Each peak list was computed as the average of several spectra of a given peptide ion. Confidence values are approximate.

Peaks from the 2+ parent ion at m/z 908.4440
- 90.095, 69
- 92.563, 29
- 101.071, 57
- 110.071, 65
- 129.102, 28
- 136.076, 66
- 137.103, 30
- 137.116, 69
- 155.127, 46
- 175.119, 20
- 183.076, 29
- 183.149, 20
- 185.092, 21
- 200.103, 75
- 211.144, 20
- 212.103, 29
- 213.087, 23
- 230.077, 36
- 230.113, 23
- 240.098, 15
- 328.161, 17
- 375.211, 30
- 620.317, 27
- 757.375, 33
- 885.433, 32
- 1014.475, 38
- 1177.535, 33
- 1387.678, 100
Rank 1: AQQTPLYEQHTLCGAR
ID confidence: 99%
Next best: none in contention
Share of listed intensity explained: 63%
Backbone bonds with an ion: 9 of 15
Organism: Escherichia coli
Stretches of unproven order: A1-Q2, P5-L6, T11-A15
Marked peaks: 101.071 (immonium Q), 110.071 (immonium H), 136.076 (immonium Y), 175.119 (y1), 183.076 (b2-NH3), 183.149 (int. PL-CO), 200.103 (b2), 211.144 (int. PL), 212.103 (int. QT-H2O), 230.113 (int. QT), 328.161 (b3), 620.317 (y6), 757.375 (y7), 885.433 (y8), 1014.475 (y9), 1177.535 (y10), 1387.678 (y12)

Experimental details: Sample species: Escherichia coli. The experiment used HCD for fragmentation.